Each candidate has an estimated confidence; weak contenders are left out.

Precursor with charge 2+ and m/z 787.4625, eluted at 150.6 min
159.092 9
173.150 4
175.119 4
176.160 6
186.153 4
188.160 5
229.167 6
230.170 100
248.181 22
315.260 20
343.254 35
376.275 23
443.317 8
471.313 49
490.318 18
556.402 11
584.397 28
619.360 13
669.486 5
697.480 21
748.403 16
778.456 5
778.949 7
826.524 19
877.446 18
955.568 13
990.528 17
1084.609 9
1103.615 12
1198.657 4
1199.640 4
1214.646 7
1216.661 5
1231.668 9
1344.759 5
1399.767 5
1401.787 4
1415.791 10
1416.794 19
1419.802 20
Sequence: (tmt)-LQLLEEENK(tmt) [confident, 99%]
Mass error: -1.5 ppm
Explained intensity: 78%
Cleavages seen: 8 of 8
Protein: Mitochondrial fission factor (MFF, Q9GZY8)
Location: 307-315
Species: Homo sapiens
Observed mass: 1572.910 Da
Residues the ladder does not order: none
Annotated peaks: intact tag (230.170); b2+ (471.313); b1+ (343.254); b3+ (584.397); y1+ (376.275); b4+ (697.480); a1+ (315.260); b5+ (826.524); y2+ (490.318); y5+ (877.446); y6+ (990.528); y4+ (748.403); b6+ (955.568); y3+ (619.360); y7+ (1103.615); a3+ (556.402); b7+ (1084.609); y8+ (1231.668); a2+ (443.317); precursor-NH3++ (778.949); y8-NH3+ (1214.646); a4+ (669.486); precursor-H2O++ (778.456); b8+ (1198.657)

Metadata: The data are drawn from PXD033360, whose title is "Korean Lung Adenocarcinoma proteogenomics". The specimen is from Homo sapiens. Sample details: material: lung tissue; clinical group: never-smoker lung adenocarcinoma without EGFR or ALK alteration; extract: tryptic peptides, high-pH reversed-phase fraction, global proteome; fraction: 17. The enzyme used for digestion was trypsin. Which instrument and fragmentation? Q Exactive and HCD.